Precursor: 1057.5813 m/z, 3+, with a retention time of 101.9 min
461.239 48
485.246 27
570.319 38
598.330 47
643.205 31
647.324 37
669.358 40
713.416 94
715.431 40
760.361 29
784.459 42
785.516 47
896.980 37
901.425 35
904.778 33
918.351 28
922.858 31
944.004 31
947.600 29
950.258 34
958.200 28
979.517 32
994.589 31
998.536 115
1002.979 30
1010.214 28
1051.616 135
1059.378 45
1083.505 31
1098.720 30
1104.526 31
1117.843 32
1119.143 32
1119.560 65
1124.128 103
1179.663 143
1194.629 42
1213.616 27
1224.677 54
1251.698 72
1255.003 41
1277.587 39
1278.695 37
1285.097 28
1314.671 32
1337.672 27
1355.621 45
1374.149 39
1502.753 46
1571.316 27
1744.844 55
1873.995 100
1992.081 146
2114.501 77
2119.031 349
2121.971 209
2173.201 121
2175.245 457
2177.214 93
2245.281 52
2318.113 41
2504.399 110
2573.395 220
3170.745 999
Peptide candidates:
1. EAVQGIAGSLAPPLTKEETVQGPIAPATSLPK, probability 0.90
Monoisotopic mass: 3169.7234 Da | Bond coverage: 8 of 31 | Source protein: Beta/gamma crystallin domain-containing protein 2 (CRYBG2, Q8N1P7) | Taxon: Homo sapiens | Stretches of unproven order: E1-I6, G8-L10, A11-V20, P23-I24, P26-K32
Annotation:
- 713.416: y7
- 784.459: y8
- 994.589: y10
- 1051.616: y11
- 1179.663: y12
- 2245.281: y22
- 1251.698: y25^2
- 2573.395: y26
- 598.330: b6
- 669.358: b7
- 1992.081: b20
- 1278.695: y26-NH3^2
- 979.517: b11-H2O
- 3170.745: parent

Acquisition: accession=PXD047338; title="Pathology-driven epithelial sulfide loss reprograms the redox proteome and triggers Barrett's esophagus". This sample is of Homo sapiens origin. The peptides result from digestion with trypsin. The peptides were measured on timsTOF Pro 2.